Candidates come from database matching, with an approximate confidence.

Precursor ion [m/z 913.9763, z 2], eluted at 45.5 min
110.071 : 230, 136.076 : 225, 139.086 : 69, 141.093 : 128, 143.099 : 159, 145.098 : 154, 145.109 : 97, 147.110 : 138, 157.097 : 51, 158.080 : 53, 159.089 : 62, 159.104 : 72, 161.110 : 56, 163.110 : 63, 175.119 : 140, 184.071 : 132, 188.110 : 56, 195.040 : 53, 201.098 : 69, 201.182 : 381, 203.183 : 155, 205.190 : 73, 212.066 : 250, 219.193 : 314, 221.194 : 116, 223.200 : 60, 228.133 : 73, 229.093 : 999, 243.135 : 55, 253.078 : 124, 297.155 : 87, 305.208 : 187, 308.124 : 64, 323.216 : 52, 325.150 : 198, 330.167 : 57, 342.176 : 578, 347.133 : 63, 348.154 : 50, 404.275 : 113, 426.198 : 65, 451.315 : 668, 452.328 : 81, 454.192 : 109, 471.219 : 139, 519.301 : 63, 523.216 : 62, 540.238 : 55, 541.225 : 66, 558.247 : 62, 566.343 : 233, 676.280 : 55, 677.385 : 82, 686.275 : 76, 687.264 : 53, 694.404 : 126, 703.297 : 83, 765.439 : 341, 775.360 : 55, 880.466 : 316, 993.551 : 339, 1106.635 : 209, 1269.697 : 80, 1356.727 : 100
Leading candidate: NNLESYILDAQDK(itraq8)
Reliability: very strong, 99%
PTMs: an iTRAQ 8-plex tag on K13; Formula: C72[13C]7H127N20[15N]O28; Theoretical neutral mass: 1825.9365 Da; Precursor error: +0.9 ppm; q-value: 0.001; Precursor neutral mass: 1825.938 Da; Residues the ladder does not order: none
Annotation: 136.076 Imm-Y | 201.098 a2 | 212.066 b2-NH3 | 228.133 internal NL | 229.093 b2 | 243.135 internal LE | 325.150 b3-NH3 | 330.167 internal LES | 342.176 b3 | 451.315 y1 | 454.192 b4-NH3 | 471.219 b4 | 540.238 b5-H2O | 541.225 b5-NH3 | 558.247 b5 | 566.343 y2 | 694.404 y3 | 703.297 b6-H2O | 765.439 y4 | 880.466 y5 | 993.551 y6 | 1106.635 y7 | 1269.697 y8 | 1356.727 y9

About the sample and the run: The sample comes from Penaeus vannamei. Conditions of this sample: material: hepatopancreas; treatment: white spot syndrome virus infection; time: 12 h post infection. Digestion protease: trypsin. The mass spectrometer used for acquisition was Q Exactive HF.